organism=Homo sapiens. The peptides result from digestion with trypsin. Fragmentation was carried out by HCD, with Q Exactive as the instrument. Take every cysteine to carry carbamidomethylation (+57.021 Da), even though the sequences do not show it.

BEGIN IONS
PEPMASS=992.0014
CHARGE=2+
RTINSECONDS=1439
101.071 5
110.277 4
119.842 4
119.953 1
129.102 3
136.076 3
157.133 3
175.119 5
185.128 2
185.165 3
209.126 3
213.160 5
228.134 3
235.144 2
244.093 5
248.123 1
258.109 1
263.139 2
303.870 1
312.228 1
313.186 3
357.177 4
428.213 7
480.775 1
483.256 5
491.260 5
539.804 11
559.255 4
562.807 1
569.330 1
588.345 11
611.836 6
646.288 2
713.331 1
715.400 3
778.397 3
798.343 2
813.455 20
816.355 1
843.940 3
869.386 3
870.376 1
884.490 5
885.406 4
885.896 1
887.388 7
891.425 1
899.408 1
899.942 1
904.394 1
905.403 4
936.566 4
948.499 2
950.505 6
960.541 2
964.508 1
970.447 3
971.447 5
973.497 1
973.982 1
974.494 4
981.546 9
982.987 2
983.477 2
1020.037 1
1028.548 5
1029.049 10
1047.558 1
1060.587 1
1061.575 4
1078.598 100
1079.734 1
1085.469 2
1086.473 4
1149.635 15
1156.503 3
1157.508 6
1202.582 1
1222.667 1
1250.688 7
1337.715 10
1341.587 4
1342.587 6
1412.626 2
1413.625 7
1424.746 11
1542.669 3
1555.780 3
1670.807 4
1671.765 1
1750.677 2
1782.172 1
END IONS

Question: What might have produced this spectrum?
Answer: ALQDMSSTAPPAPQPSTRK (confidence 99%)

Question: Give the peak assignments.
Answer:
  101.071 immonium Q
  129.102 y1-H2O
  157.133 a2
  185.128 b2
  244.093 internal-QD
  313.186 b3
  357.177 internal-LQD
  428.213 b4
  491.260 internal-PPAPQ
  539.804 y10^2
  559.255 b5
  588.345 y5
  646.288 b6
  778.397 y15^2
  813.455 y7
  816.355 b8-H2O
  884.490 y8
  887.388 b9-H2O
  891.425 y17-NH3^2
  899.942 y17^2
  905.403 b9
  981.546 y9
  982.987 p-H2O^2
  1060.587 y10-H2O
  1061.575 y10-NH3
  1078.598 y10
  1149.635 y11
  1250.688 y12
  1337.715 y13
  1424.746 y14
  1555.780 y15
  1670.807 y16

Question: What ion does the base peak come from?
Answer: That's y10 at m/z 1078.598, in other words the last 10 residues (PPAPQPSTRK), charge 1+.

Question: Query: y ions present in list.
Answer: y5, y7, y8, y9, y10, y11, y12, y13, y14, y15, y16 and y17.

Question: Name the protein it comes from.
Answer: Phosphatidylinositol 3,4,5-trisphosphate 5-phosphatase 2 (INPPL1, O15357), residues 285 to 303.